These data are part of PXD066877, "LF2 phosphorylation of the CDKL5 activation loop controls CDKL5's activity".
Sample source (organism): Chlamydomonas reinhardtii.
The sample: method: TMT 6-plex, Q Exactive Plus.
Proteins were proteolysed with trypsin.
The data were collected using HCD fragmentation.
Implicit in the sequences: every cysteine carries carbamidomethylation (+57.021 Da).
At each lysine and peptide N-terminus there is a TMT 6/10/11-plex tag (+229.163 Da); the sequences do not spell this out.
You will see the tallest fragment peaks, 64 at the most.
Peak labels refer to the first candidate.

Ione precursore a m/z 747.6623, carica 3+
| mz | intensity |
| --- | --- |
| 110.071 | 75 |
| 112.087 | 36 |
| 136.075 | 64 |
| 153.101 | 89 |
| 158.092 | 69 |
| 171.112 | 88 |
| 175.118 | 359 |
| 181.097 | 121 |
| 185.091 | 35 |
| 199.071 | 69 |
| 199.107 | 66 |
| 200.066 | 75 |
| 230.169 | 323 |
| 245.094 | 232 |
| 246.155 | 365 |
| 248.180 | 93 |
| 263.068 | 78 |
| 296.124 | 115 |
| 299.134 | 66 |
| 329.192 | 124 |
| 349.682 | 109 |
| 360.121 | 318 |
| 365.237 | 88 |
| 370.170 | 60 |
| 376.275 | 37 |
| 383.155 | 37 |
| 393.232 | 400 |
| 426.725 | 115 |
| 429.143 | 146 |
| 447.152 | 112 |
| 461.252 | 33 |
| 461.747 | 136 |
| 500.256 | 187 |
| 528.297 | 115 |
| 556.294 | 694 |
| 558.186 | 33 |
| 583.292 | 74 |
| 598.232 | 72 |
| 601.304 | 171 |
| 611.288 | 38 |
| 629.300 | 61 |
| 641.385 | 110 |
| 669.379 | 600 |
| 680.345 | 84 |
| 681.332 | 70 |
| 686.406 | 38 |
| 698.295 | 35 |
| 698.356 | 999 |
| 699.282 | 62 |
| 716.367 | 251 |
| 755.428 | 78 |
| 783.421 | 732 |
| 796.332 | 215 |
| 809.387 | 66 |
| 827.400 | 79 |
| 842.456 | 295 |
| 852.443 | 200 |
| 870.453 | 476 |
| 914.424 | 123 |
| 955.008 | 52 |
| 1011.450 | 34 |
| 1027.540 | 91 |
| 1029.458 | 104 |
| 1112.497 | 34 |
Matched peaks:
ion	m/z
y1+ +R	175.12
y2+ +A	246.16
y5+ +GNT(+79.97)	598.23
y6+ +T	699.28
y7+ +P	796.33
b1+ +Y	393.23
b2+ +Y	556.29
b3+ +L	669.38
b4+ +N	783.42
b5+ +S	870.45
y1-NH3+	158.09
y3-H3PO4+	329.19
y5-H3PO4+	500.26
y6-H3PO4+	601.30
y7-H3PO4+	698.36
y7-H3PO4++	349.68
y8-H3PO4+	827.40
y9-H3PO4+	914.42
y10-H3PO4+	1029.46
b5-H2O+	852.44
a1+	365.24
a2+	528.30
a3+	641.39
a4+	755.43
a5+	842.46
int. PT-CO	171.11
int. PT-H2O	181.10
int. SP	185.09
int. PT	199.11
int. PM(+15.99)	245.09
int. M(+15.99)D	263.07
int. NSP	299.13
int. PM(+15.99)D	360.12
int. PTGN	370.17
int. SPM(+15.99)D	447.15
immonium R-NH3	112.09
immonium Y	136.08
whole tag	230.17
Peptide candidates:
* YYLNSPM(+15.99)DSEPTGNT(+79.97)AR [secure]
Molecular formula: C89[13C]4H143N23[15N]O36PS; Monoisotopic mass: 2239.9660 Da; Error: -0.4 ppm; Explained intensity: 81%; Cleavages seen: 10 of 16; Source protein: Uncharacterized protein (CHLRE_02g092800v5, A8I9F3); Residues: 150-166; Measured neutral mass: 2239.965 Da